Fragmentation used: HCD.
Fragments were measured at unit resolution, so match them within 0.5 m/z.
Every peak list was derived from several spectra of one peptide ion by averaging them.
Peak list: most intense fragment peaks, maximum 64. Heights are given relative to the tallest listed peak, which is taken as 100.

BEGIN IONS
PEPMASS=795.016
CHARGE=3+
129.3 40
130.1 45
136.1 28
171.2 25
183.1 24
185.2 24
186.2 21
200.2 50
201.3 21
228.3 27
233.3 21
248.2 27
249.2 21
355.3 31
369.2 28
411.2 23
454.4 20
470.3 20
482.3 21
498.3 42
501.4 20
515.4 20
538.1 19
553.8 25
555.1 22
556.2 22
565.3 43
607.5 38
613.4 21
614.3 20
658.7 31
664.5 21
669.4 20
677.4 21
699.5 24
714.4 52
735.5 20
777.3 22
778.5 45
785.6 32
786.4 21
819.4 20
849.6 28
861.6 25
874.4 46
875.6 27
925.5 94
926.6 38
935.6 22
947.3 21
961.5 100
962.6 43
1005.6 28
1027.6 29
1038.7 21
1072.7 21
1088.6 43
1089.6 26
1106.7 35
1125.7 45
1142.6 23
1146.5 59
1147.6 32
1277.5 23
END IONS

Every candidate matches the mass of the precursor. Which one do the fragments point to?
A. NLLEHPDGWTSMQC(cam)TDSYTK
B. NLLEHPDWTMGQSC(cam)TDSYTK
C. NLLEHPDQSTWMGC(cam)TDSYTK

Choice B (NLLEHPDWTMGQSC(cam)TDSYTK). Matched b and y ion counts: 12 for A, 18 for B and 12 for C.

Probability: 0.99
Assigned peaks: 130.1 y(1)-NH3; 136.1 imm Y; 171.2 b(3)^2; 200.2 a(2); 228.3 b(2); 248.2 y(2); 411.2 y(3); 470.3 b(4); 498.3 y(4); 553.8 b(9)^2; 607.5 b(5); 613.4 y(5); 714.4 y(6); 819.4 b(7); 874.4 y(7); 875.6 y(7)+i; 961.5 y(8); 962.6 y(8)+i; 1005.6 b(8); 1088.6 b(9)-H2O; 1106.7 b(9); 1146.5 y(10); 1147.6 y(10)+i; 1277.5 y(11)